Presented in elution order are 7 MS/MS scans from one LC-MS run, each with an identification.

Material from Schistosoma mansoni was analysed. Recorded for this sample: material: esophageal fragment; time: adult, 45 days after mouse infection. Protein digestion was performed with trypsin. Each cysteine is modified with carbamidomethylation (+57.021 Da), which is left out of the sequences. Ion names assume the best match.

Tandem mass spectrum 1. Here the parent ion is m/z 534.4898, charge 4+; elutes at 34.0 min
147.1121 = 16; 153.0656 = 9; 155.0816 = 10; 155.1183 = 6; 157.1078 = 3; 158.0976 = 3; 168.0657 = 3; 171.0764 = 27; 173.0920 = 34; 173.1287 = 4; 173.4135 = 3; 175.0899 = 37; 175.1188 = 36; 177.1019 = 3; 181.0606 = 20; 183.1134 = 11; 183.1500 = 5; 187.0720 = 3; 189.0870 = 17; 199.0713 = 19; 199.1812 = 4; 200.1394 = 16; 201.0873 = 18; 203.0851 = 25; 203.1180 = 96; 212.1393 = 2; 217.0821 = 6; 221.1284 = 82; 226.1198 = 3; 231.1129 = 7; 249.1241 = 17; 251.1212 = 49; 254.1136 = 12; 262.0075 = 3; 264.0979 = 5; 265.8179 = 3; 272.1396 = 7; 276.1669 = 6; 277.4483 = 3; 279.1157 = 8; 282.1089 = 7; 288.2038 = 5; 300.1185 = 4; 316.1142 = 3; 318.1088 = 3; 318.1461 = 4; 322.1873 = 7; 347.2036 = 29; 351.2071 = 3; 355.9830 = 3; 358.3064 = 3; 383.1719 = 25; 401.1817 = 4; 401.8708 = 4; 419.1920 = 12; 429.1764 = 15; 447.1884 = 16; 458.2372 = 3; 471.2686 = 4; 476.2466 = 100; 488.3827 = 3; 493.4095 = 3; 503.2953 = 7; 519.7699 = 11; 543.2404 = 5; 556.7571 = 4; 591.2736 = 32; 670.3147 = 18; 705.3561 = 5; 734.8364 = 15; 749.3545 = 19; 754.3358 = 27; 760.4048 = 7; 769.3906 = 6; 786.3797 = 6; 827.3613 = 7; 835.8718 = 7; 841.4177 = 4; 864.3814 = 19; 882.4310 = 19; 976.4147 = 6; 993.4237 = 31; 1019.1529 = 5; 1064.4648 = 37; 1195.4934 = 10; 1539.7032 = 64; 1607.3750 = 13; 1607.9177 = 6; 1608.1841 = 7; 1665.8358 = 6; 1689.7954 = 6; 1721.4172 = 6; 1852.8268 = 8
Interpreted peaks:
ion	m/z
y1 +R	175.1188
y2 +T	276.1669
y3 +A	347.2036
y4 +E	476.2466
y5 +D	591.2736
y6 +Y	754.3358
y7 +K	882.4310
y8 2+ +R	519.7699
y11 2+ +DAD	670.3147
y12 2+ +E	734.8364
y13 +A	1539.7032
y14 2+ +M	835.8718
b2 +ES	217.0821
y1-H2O	157.1078
y4-H2O	458.2372
y14-NH3 2+	827.3613
b2-H2O	199.0713
b3-H2O	300.1185
b4-H2O	447.1884
a2	189.0870
AED internal	316.1142
ADRK internal	471.2686
Hits: {"ESTFMAEDADRKYDEATR": 0.99}
Modifications: none; Chemical formula: C88H135N25O35S; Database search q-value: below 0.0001; Measured neutral mass: 2133.930 Da; Stretches of unproven order: E1-S2, T3-F4, D8-D10

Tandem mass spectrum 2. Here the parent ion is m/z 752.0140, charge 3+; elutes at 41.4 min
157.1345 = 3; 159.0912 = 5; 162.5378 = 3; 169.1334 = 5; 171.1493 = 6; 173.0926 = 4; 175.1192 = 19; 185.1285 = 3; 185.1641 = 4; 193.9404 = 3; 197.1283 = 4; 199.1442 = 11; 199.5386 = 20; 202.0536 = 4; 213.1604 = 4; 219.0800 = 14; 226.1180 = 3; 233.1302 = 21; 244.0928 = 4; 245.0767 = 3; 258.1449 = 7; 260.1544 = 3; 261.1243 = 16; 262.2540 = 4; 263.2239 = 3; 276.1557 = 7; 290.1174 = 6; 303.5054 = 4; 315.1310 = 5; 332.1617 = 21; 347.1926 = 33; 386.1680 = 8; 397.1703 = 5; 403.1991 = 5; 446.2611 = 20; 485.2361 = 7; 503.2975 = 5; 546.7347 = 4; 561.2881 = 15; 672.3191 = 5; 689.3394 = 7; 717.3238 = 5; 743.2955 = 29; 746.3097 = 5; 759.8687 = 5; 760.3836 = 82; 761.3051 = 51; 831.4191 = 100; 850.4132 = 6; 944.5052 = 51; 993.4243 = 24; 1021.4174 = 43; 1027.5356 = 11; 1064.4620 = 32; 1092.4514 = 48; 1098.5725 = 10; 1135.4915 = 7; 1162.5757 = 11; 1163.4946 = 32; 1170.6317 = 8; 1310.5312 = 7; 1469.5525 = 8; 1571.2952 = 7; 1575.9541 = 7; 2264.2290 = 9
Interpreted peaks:
ion	m/z
y2 +EK	276.1557
y3 +A	347.1926
y4 +V	446.2611
y5 +D	561.2881
y6 +Q	689.3394
y7 +A	760.3836
y8 +A	831.4191
y9 +L	944.5052
y11 +AM(ox)	1162.5757
b7	761.3051
b9 +PY	1021.4174
b10 +A	1092.4514
b10 2+	546.7347
b11 +A	1163.4946
b12 +M(ox)	1310.5312
y2-H2O	258.1449
y6-NH3	672.3191
y10-CH4SO	1027.5356
y11-CH4SO	1098.5725
b7-H2O	743.2955
a9	993.4243
a10	1064.4620
LA-CO internal	157.1345
LA internal	185.1285
AM(ox) internal	219.0800
PY-CO internal	233.1302
QD internal	244.0928
DE internal	245.0767
PY internal	261.1243
AAM(ox) internal	290.1174
AQD internal	315.1310
PYA internal	332.1617
AAQD internal	386.1680
PYAA internal	403.1991
Hits: {"ADRDESSPYAAM(ox)LAAQDVAEK": 0.99}
Modifications: oxidation on M12; Chemical formula: C93H148N26O37S; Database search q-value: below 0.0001; Measured neutral mass: 2253.020 Da; Stretches of unproven order: A1-S7, P8-Y9, E20-K21

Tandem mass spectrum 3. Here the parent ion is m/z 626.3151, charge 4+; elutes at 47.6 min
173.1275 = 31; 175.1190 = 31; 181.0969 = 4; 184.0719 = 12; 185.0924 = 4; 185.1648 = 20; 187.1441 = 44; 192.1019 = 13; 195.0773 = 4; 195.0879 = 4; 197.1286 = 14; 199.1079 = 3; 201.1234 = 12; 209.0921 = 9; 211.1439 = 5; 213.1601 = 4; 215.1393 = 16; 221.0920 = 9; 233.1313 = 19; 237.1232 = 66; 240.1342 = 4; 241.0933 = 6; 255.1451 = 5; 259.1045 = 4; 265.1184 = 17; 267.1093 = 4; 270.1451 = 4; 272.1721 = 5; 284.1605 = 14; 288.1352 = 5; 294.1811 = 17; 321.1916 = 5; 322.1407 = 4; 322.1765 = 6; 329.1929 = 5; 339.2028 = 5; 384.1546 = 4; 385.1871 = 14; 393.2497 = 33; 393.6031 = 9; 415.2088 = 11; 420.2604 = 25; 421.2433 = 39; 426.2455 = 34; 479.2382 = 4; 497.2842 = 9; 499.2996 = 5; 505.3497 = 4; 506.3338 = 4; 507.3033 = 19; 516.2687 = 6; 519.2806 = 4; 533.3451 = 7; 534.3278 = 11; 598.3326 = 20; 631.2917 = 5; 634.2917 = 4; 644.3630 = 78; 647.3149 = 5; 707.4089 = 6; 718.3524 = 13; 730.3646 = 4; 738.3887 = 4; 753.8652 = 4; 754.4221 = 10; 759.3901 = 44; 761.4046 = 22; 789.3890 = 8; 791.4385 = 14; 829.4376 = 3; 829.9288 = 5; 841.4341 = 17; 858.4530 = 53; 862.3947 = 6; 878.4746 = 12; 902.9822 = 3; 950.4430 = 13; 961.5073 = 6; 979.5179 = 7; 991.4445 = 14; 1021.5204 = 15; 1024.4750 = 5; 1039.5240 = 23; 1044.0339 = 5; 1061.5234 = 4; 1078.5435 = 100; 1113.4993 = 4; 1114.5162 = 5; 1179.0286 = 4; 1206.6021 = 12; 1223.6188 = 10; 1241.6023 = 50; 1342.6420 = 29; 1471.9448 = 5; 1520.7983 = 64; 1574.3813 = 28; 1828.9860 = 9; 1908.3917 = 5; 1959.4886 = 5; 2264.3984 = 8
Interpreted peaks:
ion	m/z
y4	507.3033
y5 +H	644.3630
y6 +D	759.3901
y7 +V	858.4530
y8 +Y	1021.5204
y9 +G	1078.5435
y10 +Y	1241.6023
y11 +T	1342.6420
b3 +QPI	339.2028
y7-NH3	841.4341
y9-NH3	1061.5234
y19-NH3 2+	1024.4750
b2-NH3	209.0921
b3-H2O	321.1916
b3-NH3	322.1765
b4-H2O	420.2604
b4-NH3	421.2433
b5-H2O	533.3451
b5-NH3	534.3278
b9-H2O	791.4385
b10-H2O	878.4746
b11-H2O	979.5179
GGSG internal	259.1045
TYG internal	322.1407
YGY internal	384.1546
Hits: {"QPIVIGGSGSTYTYGYVDHGFRK": 0.90}
Modifications: none; Chemical formula: C114H168N30O34; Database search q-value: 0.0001; Measured neutral mass: 2501.231 Da; Stretches of unproven order: Q1-I3, V4-Y12, G20-K23

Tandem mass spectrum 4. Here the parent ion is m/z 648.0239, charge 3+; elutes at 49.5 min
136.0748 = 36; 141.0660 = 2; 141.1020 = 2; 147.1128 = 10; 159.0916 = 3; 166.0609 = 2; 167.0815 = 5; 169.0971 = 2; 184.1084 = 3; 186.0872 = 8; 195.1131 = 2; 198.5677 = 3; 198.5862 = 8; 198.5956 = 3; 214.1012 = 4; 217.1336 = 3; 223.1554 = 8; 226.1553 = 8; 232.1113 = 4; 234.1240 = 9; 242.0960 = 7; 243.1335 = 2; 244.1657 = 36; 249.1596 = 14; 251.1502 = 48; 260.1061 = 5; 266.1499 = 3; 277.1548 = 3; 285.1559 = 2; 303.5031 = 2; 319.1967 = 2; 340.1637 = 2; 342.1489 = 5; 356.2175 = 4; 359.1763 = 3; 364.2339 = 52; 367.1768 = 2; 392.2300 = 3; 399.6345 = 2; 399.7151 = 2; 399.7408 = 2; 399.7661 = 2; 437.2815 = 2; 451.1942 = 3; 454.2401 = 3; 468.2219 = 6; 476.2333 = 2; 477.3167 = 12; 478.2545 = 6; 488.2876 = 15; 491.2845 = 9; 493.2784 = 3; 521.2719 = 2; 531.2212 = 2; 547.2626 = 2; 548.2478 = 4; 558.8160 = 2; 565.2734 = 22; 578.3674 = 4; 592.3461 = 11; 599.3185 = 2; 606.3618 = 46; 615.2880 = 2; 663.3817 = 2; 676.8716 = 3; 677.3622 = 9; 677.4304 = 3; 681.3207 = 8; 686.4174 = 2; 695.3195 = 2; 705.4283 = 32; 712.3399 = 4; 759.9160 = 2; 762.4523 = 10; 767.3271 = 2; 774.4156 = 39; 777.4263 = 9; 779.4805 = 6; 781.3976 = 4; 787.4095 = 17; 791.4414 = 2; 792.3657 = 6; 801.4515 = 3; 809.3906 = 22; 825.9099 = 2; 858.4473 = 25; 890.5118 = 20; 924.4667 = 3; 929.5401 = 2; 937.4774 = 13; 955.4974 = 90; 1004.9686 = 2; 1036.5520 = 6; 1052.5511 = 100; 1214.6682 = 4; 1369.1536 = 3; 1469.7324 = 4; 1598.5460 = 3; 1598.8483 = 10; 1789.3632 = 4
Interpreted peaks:
ion	m/z
y1 +K	147.1128
y2 +P	244.1657
y4 +PF	488.2876
y7 +GNQ	787.4095
y8 +A	858.4473
y9 +P	955.4974
y9 2+	478.2545
y10 +P	1052.5511
b2 +LH	251.1502
b3 +I	364.2339
b4 +I	477.3167
b5 +E	606.3618
b6 +V	705.4283
b7 +G	762.4523
b8 +Q	890.5118
y2-H2O	226.1553
y5-NH3	599.3185
y15-NH3 2+	781.3976
a2	223.1554
a5	578.3674
a6	677.4304
PA-CO internal	141.1020
PA internal	169.0971
GQ internal	186.0872
PP internal	195.1131
IE internal	243.1335
PPA internal	266.1499
VGQ internal	285.1559
NQP internal	340.1637
IIE internal	356.2175
PAGNQ internal	468.2219
HIIE internal	493.2784
PPAGNQ internal	565.2734
Hits: {"LHIIEVGQPPAGNQPFPK": 0.99}
Modifications: none; Chemical formula: C90H140N24O24; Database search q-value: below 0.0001; Measured neutral mass: 1941.050 Da; Stretches of unproven order: L1-H2, G12-Q14, P15-F16

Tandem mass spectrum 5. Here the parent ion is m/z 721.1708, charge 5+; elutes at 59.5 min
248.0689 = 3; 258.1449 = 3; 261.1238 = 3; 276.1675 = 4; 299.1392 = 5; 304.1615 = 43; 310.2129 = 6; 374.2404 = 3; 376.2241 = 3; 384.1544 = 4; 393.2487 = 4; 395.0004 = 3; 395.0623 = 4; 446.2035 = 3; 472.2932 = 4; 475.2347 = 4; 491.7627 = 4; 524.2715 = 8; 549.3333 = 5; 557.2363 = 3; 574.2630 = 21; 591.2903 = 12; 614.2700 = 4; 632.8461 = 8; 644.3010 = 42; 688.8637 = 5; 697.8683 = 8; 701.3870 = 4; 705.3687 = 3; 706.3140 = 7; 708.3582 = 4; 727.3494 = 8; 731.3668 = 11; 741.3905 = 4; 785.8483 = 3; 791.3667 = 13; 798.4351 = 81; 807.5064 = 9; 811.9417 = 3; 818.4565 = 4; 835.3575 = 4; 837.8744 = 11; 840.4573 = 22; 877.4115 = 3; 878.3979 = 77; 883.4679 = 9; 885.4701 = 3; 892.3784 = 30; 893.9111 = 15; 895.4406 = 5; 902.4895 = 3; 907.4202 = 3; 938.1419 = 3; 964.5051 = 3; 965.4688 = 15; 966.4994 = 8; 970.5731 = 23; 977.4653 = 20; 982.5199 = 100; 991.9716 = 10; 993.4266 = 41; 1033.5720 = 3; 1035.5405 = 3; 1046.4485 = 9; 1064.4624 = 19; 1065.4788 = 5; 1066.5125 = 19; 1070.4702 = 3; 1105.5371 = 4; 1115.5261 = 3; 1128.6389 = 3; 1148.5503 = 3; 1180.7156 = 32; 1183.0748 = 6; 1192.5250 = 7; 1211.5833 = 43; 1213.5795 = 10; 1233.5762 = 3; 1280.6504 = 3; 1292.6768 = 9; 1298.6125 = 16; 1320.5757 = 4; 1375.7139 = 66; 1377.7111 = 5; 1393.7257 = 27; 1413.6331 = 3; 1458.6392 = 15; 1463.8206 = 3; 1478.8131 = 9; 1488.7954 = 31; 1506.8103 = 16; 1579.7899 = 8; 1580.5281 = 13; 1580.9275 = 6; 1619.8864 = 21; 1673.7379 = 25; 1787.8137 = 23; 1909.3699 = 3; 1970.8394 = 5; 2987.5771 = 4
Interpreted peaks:
ion	m/z
y2 +ER	304.1615
y5 +PQD	644.3010
y6 +F	791.3667
y7 +S	878.3979
y8 +V	977.4653
y10 +PH	1211.5833
y11 +S	1298.6125
y12 +C	1458.6392
y14 +SQ	1673.7379
y15 2+ +I	893.9111
y17 2+ +PV	991.9716
b4	475.2347
b10	1035.5405
b13 +SGI	1292.6768
b14 +T	1393.7257
b15 +I	1506.8103
b16 +L	1619.8864
b11-NH3	1105.5371
b14-H2O	1375.7139
b15-H2O	1488.7954
a15	1478.8131
SGI internal	258.1449
PVI internal	310.2129
Hits: {"KVSCPVIGGHSGITILPVISQCSPHVSFPQDER": 0.98}
Modifications: only the fixed ones; Chemical formula: C157H253N45O48S2; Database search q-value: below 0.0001; Measured neutral mass: 3600.818 Da; Stretches of unproven order: K1-C4, P5-H10, S11-I13, P17-V18, S20-Q21, P24-H25, P29-D31, E32-R33

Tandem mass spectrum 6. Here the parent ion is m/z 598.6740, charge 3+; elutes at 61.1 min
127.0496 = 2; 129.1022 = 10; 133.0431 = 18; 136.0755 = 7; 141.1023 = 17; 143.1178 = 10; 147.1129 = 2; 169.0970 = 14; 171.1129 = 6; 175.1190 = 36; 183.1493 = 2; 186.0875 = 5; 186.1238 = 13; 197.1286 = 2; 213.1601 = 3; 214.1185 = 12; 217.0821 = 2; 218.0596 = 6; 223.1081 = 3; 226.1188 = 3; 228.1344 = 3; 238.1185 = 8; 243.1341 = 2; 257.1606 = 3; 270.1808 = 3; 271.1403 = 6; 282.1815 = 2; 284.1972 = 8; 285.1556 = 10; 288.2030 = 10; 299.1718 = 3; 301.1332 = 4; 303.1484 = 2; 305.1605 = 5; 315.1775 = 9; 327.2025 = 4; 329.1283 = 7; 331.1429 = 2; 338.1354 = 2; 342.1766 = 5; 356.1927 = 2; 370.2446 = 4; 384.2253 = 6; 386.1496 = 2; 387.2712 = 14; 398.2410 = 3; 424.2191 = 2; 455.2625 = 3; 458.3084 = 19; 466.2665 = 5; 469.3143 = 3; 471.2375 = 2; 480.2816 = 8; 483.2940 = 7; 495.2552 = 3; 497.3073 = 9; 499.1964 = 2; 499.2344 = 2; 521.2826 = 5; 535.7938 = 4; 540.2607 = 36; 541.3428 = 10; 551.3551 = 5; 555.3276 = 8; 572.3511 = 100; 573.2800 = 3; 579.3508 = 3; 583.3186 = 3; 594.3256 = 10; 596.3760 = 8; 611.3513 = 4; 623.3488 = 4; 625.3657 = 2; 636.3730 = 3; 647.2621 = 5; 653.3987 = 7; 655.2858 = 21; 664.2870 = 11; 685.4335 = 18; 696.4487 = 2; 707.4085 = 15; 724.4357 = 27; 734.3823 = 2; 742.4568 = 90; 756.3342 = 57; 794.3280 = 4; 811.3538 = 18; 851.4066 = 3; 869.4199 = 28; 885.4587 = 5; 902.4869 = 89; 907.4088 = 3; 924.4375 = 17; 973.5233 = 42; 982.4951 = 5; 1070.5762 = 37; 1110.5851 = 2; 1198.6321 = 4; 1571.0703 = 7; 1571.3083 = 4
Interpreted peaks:
ion	m/z
y1 +R	175.1190
y2 +I	288.2030
y3 +V	387.2712
y4 +A	458.3084
y5 +N	572.3511
y6 +I	685.4335
y7 +G	742.4568
y8 +C	902.4869
y9 +A	973.5233
y10 +P	1070.5762
y10 2+	535.7938
y12 +GA	1198.6321
b2 +IG	171.1129
b3 +I	284.1972
b5 +VN	497.3073
b6 +V	596.3760
b7 +G	653.3987
b8 +A	724.4357
y3-NH3	370.2446
y5-NH3	555.3276
y8-NH3	885.4587
b5-NH3	480.2816
b6-NH3	579.3508
b7-NH3	636.3730
b8-NH3	707.4085
a2	143.1178
a5	469.3143
AP-CO internal	141.1023
AP internal	169.0970
NA internal	186.0875
VN-CO internal	186.1238
IV internal	213.1601
VN internal	214.1185
CG internal	218.0596
GAP internal	226.1188
IN internal	228.1344
GIV internal	270.1808
NVG internal	271.1403
GIN internal	285.1556
INA internal	299.1718
IVN internal	327.2025
PAC internal	329.1283
CGI internal	331.1429
NVGA internal	342.1766
GINA internal	356.1927
GIVN internal	384.2253
PACG internal	386.1496
INAV internal	398.2410
PACGI internal	499.2344
immonium C(cam)	133.0431
Hits: {"IGIVNVGAPACGINAVIR": 0.99}
Modifications: only the fixed ones; Chemical formula: C78H136N24O22S; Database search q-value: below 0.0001; Measured neutral mass: 1793.000 Da; Stretches of unproven order: I1-G2, V4-N5
Probable co-eluting peptide: KFNNCFLITDSMFR (3+), giving y4 540.2607, y5 655.2858, b5 664.2870, y6 756.3342, b6 811.3538, y7 869.4199, b7 924.4375

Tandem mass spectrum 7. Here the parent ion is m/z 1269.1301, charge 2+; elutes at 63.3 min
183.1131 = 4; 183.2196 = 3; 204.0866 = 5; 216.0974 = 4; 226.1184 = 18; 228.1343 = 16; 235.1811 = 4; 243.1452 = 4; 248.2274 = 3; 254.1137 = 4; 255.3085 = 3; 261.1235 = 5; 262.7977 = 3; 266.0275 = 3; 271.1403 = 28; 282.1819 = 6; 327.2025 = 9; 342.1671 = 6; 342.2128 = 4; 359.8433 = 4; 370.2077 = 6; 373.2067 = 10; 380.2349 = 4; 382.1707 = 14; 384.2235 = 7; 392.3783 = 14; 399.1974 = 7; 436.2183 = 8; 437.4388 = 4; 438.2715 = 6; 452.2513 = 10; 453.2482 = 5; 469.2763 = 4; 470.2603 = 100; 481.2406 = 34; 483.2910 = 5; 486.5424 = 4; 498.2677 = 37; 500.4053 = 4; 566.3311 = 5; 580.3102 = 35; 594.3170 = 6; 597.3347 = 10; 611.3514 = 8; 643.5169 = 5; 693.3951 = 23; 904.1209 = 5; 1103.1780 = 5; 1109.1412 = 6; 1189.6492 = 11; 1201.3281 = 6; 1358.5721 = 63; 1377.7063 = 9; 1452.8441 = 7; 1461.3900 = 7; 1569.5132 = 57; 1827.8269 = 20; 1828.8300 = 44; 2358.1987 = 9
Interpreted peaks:
ion	m/z
y3 +PEK	373.2067
y4 +P	470.2603
y16	1827.8269
b3 +GNV	271.1403
b4 +Q	399.1974
b5 +V	498.2677
b6 +V	597.3347
y4-H2O	452.2513
b3-NH3	254.1137
b4-NH3	382.1707
b5-NH3	481.2406
b6-NH3	580.3102
b7-NH3	693.3951
a3	243.1452
SQ internal	216.0974
VQ internal	228.1343
PY internal	261.1235
VQV internal	327.2025
y16 M+1	1828.8300
Hits: {"GNVQVVIPYLTESYSSSQDPPEK": 0.85}
Modifications: none; Chemical formula: C112H173N27O40; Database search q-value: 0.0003; Measured neutral mass: 2536.246 Da; Stretches of unproven order: G1-V3, P8-D19, P21-K23